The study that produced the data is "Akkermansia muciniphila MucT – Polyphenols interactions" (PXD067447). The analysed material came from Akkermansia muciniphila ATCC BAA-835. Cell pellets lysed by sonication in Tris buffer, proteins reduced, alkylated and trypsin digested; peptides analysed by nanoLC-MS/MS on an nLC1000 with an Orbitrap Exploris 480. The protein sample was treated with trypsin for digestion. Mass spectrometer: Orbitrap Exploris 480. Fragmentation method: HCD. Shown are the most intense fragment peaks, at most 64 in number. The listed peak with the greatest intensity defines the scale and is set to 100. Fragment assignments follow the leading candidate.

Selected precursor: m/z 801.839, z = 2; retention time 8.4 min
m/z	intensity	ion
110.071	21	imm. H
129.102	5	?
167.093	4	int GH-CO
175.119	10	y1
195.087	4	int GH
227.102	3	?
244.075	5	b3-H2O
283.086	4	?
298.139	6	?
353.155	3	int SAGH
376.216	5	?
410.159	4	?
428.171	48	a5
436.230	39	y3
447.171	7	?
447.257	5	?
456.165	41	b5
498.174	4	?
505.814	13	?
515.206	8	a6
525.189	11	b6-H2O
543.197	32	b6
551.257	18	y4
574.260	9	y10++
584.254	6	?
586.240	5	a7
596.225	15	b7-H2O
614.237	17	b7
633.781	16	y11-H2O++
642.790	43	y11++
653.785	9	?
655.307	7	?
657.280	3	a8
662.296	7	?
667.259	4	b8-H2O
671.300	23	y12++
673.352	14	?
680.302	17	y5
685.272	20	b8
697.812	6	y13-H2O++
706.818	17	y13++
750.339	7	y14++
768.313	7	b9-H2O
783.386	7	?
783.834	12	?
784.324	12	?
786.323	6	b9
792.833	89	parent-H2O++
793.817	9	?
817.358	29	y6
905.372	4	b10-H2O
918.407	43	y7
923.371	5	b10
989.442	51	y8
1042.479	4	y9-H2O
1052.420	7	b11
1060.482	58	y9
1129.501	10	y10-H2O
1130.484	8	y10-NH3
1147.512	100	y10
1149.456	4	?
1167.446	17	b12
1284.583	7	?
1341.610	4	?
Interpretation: CSAGHSAATHEDFNR (99%)
Chemical formula: C64H95N23O24S
Monoisotopic mass: 1601.6641 Da
Intensity explained: 85%
Bonds covered: 13 of 14
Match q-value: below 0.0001
Source protein: N-acetylglucosamine-6-phosphate deacetylase (Amuc_0948, B2UQP5)
Position in protein: 190-204
Protein's organism: Akkermansia muciniphila
Measured neutral mass: 1601.663 Da